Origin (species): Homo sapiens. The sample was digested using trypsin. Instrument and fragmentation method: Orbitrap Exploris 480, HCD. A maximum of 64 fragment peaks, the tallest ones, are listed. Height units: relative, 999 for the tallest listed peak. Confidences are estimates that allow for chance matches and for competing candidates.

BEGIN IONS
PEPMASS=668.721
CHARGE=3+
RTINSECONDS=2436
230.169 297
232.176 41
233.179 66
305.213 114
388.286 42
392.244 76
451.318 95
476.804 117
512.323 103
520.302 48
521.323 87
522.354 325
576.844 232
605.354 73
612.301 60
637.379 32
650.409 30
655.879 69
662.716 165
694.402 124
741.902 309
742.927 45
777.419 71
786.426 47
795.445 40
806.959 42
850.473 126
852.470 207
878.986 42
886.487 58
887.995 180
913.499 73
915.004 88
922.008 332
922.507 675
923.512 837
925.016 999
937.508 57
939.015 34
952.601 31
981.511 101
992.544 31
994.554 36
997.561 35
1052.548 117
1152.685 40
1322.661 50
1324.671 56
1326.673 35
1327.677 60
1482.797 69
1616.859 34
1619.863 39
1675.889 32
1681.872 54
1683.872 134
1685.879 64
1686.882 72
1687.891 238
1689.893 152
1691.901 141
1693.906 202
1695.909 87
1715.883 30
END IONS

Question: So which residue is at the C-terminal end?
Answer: Lysine (K).

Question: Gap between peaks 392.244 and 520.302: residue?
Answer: Measured gap 128.058 versus residue mass 128.059: a match to glutamine (Q).

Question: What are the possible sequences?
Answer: [TMTpro]-SQK[TMTpro]AEGTGDAK[TMTpro] 99%

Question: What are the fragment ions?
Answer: intact tag 305.213, b1+ 392.244, y1+ 451.318, b3++ 476.804, b4++ 512.323, b2+ 520.302, y2+ 522.354, b5++ 576.844, b6++ 605.354, y3+ 637.379, b7++ 655.879, p-H2O+++ 662.716, y4+ 694.402, b9++ 741.902, y9++ 742.927, b10++ 777.419, y5+ 795.445, y10++ 806.959, y6+ 852.470, b3+ 952.601, y7+ 981.511, y8+ 1052.548, b5+ 1152.685, b9+ 1482.797

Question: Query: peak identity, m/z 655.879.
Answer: What appears at m/z 655.879 is b7++, namely the first 7 residues (SQKAEGT), charge 2+.

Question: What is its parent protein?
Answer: High mobility group nucleosome-binding domain-containing protein 4 (HMGN4, O00479), residues 80 to 90.